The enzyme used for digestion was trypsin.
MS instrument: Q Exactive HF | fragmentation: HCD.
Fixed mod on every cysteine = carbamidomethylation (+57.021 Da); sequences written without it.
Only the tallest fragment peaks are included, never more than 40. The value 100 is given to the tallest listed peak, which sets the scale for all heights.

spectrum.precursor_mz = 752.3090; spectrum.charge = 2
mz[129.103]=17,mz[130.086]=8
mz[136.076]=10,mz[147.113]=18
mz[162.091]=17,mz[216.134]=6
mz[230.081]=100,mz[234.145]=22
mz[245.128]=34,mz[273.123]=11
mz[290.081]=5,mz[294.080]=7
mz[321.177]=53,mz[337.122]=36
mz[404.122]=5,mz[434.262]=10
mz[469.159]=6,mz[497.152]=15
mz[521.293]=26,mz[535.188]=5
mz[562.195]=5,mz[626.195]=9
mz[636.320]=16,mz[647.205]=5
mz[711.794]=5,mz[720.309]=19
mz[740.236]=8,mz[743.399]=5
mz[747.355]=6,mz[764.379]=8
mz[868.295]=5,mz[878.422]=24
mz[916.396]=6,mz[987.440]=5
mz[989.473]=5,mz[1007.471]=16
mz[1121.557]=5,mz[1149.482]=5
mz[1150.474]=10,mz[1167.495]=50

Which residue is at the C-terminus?
K, lysine.

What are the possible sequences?
  [+26.0157]-YM[+15.9949]CENQDSISSK [0.85]

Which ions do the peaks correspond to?
129.103 -> y1-18, 130.086 -> y1-17, 136.076 -> Imm-Y, 147.113 -> y1, 162.091 -> a1, 216.134 -> y2-18, 234.145 -> y2, 273.123 -> b2-64, 290.081 -> int. CE, 321.177 -> y3, 337.122 -> b2, 404.122 -> int. CEN, 434.262 -> y4, 469.159 -> a3, 497.152 -> b3, 521.293 -> y5, 562.195 -> b4-64, 626.195 -> b4, 636.320 -> y6, 720.309 -> prec-64(2+), 740.236 -> b5, 747.355 -> y7-17, 764.379 -> y7, 868.295 -> b6, 878.422 -> y8, 1007.471 -> y9, 1149.482 -> y10-18, 1150.474 -> y10-17, 1167.495 -> y10